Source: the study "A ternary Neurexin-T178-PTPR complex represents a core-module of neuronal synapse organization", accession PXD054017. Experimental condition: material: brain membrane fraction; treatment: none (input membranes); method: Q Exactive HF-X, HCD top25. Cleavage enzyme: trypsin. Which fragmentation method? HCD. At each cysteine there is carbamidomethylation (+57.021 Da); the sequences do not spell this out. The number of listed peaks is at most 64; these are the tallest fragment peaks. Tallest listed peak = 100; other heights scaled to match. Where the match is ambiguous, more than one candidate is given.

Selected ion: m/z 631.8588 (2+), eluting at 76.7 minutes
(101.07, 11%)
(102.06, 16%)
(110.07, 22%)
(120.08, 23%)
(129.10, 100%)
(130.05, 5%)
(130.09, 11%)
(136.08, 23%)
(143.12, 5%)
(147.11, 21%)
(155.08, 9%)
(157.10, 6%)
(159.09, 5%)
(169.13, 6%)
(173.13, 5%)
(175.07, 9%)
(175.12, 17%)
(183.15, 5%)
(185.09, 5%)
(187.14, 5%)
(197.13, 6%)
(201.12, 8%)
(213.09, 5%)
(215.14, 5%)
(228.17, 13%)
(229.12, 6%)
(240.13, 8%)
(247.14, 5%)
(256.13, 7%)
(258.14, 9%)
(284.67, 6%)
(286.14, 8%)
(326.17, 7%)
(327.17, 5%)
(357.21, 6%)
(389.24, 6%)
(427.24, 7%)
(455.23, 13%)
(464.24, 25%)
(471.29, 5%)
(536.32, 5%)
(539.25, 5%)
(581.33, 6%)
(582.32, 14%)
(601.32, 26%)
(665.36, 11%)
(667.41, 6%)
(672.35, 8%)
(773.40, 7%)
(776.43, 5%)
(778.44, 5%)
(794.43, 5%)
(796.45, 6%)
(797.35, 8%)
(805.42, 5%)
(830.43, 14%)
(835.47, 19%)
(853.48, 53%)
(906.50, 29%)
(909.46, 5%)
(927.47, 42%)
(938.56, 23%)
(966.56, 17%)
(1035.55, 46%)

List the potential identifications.
VKEAGIEITFR [99%]

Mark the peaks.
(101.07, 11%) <unknown>
(102.06, 16%) <imm. E>
(110.07, 22%) <unknown>
(120.08, 23%) <imm. F>
(129.10, 100%) <unknown>
(130.05, 5%) <unknown>
(130.09, 11%) <unknown>
(136.08, 23%) <unknown>
(143.12, 5%) <unknown>
(147.11, 21%) <unknown>
(155.08, 9%) <unknown>
(157.10, 6%) <unknown>
(159.09, 5%) <unknown>
(169.13, 6%) <unknown>
(173.13, 5%) <unknown>
(175.07, 9%) <unknown>
(175.12, 17%) <y1+>
(183.15, 5%) <unknown>
(185.09, 5%) <unknown>
(187.14, 5%) <unknown>
(197.13, 6%) <unknown>
(201.12, 8%) <unknown>
(213.09, 5%) <unknown>
(215.14, 5%) <unknown>
(228.17, 13%) <b2+>
(229.12, 6%) <unknown>
(240.13, 8%) <unknown>
(247.14, 5%) <unknown>
(256.13, 7%) <unknown>
(258.14, 9%) <unknown>
(284.67, 6%) <unknown>
(286.14, 8%) <unknown>
(326.17, 7%) <unknown>
(327.17, 5%) <unknown>
(357.21, 6%) <b3+>
(389.24, 6%) <unknown>
(427.24, 7%) <unknown>
(455.23, 13%) <unknown>
(464.24, 25%) <unknown>
(471.29, 5%) <unknown>
(536.32, 5%) <y4+>
(539.25, 5%) <unknown>
(581.33, 6%) <b6-NH3+>
(582.32, 14%) <y10++>
(601.32, 26%) <unknown>
(665.36, 11%) <y5+>
(667.41, 6%) <unknown>
(672.35, 8%) <unknown>
(773.40, 7%) <unknown>
(776.43, 5%) <unknown>
(778.44, 5%) <y6+>
(794.43, 5%) <unknown>
(796.45, 6%) <unknown>
(797.35, 8%) <unknown>
(805.42, 5%) <unknown>
(830.43, 14%) <unknown>
(835.47, 19%) <y7+>
(853.48, 53%) <unknown>
(906.50, 29%) <y8+>
(909.46, 5%) <unknown>
(927.47, 42%) <unknown>
(938.56, 23%) <unknown>
(966.56, 17%) <unknown>
(1035.55, 46%) <y9+>

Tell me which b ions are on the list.
b2 and b3.

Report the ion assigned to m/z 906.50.
m/z 906.50 is identified as y8+, representing the last 8 residues (AGIEITFR), charge 1+.

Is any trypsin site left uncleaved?
1, located after K2.